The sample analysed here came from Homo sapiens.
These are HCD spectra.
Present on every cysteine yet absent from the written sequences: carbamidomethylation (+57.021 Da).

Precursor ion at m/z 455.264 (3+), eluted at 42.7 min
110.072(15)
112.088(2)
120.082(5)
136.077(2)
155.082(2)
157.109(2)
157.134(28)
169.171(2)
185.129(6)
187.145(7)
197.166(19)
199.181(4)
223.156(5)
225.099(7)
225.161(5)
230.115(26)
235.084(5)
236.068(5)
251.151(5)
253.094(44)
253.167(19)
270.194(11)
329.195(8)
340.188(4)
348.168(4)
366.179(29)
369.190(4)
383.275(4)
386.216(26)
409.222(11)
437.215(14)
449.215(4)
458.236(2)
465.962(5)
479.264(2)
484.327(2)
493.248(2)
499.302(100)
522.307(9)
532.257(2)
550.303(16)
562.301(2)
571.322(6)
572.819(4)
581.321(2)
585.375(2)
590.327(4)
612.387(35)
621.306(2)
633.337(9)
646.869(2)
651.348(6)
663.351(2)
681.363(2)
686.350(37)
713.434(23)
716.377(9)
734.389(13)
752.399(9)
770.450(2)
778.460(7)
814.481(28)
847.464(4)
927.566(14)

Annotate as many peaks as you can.
m/z 230.12: y3
m/z 386.22: y4
m/z 499.30: y5
m/z 612.39: y6
m/z 713.43: y7
m/z 814.48: y8
m/z 927.57: y9
m/z 590.33: y11 2+
m/z 646.87: y12 2+
m/z 185.13: b2
m/z 437.22: b4
m/z 550.30: b5
m/z 651.35: b6
m/z 752.40: b7
m/z 369.19: y4-NH3
m/z 581.32: y11-H2O 2+
m/z 633.34: b6-H2O
m/z 734.39: b7-H2O
m/z 847.46: b8-H2O
m/z 157.13: a2
m/z 409.22: a4
m/z 522.31: a5
m/z 155.08: int. PG
m/z 223.16: int. HI-CO
m/z 225.10: int. DH-CO
m/z 251.15: int. HI
m/z 253.09: int. DH
m/z 270.19: int. LR
m/z 366.18: int. LDH
m/z 383.28: int. LLR
m/z 479.26: int. LDHI
m/z 484.33: int. TLLR
m/z 110.07: Imm-H
m/z 112.09: Imm-R-NH3

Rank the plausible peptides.
ALDHITTLLRPGG
Posterior probability: 0.99

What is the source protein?
Phenylethanolamine N-methyltransferase (PNMT, P11086), residues 197 to 209.

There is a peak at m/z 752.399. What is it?
m/z 752.399 is labelled b7, which refers to the first 7 residues (ALDHITT), charge 1+.

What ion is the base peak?
The peak at m/z 499.302 comes from y5, that is, the last 5 residues (LRPGG), charge 1+.